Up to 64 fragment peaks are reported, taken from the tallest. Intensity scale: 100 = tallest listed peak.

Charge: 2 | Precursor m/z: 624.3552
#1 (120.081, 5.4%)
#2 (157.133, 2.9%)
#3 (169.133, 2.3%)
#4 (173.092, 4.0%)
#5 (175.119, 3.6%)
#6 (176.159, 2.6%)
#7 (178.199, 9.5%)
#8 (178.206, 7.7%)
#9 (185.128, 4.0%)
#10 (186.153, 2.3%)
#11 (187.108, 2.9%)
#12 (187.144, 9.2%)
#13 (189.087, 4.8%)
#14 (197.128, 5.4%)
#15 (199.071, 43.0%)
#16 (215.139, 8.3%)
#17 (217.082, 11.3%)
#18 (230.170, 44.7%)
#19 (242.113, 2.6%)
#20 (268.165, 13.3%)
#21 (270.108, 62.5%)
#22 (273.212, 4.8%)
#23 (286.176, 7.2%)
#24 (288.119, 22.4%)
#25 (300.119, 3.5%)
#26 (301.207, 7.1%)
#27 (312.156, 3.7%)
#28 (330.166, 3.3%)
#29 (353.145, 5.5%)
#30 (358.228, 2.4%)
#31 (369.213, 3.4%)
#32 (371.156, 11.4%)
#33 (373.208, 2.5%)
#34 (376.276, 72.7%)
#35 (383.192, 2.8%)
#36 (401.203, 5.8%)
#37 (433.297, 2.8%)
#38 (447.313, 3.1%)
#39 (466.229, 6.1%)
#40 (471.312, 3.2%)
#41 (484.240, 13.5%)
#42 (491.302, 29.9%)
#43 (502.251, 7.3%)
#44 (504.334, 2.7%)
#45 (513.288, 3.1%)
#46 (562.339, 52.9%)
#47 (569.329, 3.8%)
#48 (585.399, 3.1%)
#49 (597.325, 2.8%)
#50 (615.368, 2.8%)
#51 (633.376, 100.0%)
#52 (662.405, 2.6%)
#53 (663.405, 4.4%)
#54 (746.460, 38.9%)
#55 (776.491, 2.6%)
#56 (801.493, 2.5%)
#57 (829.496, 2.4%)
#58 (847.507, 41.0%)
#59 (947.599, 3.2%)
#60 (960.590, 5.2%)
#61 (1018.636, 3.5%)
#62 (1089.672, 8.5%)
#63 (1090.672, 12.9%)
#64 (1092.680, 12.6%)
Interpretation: DTALTIAADK(+229.16) - 99%
Share of listed intensity explained: 79%
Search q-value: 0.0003
Residues the ladder does not order: D1-T2
Matched peaks: 157.133 [int. AL-CO], 173.092 [int. TA], 185.128 [int. AL], 187.144 [int. LT-CO], 189.087 [a2], 197.128 [int. LT-H2O], 199.071 [b2-H2O], 215.139 [int. LT], 217.082 [b2], 230.170 [whole tag], 268.165 [int. TAL-H2O], 270.108 [b3-H2O], 286.176 [int. TAL], 288.119 [b3], 373.208 [a4], 376.276 [y1], 383.192 [b4-H2O], 401.203 [b4], 484.240 [b5-H2O], 491.302 [y2], 502.251 [b5], 562.339 [y3], 597.325 [b6-H2O], 615.368 [y4-H2O], 633.376 [y4], 746.460 [y5], 829.496 [y6-H2O], 847.507 [y6], 960.590 [y7]

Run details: The sample derives from Mus musculus. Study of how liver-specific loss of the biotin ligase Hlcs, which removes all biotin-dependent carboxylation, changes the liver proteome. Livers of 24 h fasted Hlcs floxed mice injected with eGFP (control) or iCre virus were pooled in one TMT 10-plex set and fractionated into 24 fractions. Sample details: run type: fraction series; material: liver; genotype: Hlcs floxed; time: 24 h fasted; tmt mix: eGFP-injected control and iCre-injected Hlcs liver knockout; fraction: 12. Proteins were subjected to digestion with trypsin. Spectra were acquired by HCD fragmentation; the instrument was Orbitrap Fusion Lumos.